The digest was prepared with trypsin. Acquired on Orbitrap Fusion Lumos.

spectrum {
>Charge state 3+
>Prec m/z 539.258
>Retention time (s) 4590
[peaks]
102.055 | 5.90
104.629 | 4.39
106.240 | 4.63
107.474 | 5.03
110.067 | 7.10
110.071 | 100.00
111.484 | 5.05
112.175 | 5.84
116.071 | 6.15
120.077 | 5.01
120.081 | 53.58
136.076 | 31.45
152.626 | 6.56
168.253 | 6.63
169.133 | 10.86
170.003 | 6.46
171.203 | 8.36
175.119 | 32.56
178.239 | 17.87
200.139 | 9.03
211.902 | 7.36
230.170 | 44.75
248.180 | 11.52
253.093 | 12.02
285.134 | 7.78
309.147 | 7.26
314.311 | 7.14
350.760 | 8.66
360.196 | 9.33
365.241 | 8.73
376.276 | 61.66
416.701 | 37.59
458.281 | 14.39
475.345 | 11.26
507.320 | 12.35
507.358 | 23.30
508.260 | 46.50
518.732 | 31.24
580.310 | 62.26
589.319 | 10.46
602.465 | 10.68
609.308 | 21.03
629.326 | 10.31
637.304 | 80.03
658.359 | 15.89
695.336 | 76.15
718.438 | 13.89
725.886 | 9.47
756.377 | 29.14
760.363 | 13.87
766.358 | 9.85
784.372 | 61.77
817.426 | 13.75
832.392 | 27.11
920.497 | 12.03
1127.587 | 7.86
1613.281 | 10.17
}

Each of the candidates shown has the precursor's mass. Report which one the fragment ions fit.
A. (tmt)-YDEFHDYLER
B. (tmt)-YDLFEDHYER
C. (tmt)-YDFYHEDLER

(tmt)-YDEFHDYLER, labeled A.

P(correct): 99%
Interpreted peaks: 102.055 -> Imm-E, 110.071 -> Imm-H, 120.081 -> Imm-F, 136.076 -> Imm-Y, 175.119 -> y1, 230.170 -> intact tag, 253.093 -> HD internal, 285.134 -> FH internal, 365.241 -> a1, 416.701 -> y6^2+, 508.260 -> b2, 518.732 -> b6^2+, 580.310 -> y4, 609.308 -> a3, 637.304 -> b3, 695.336 -> y5, 756.377 -> a4, 766.358 -> b4-18, 784.372 -> b4, 832.392 -> y6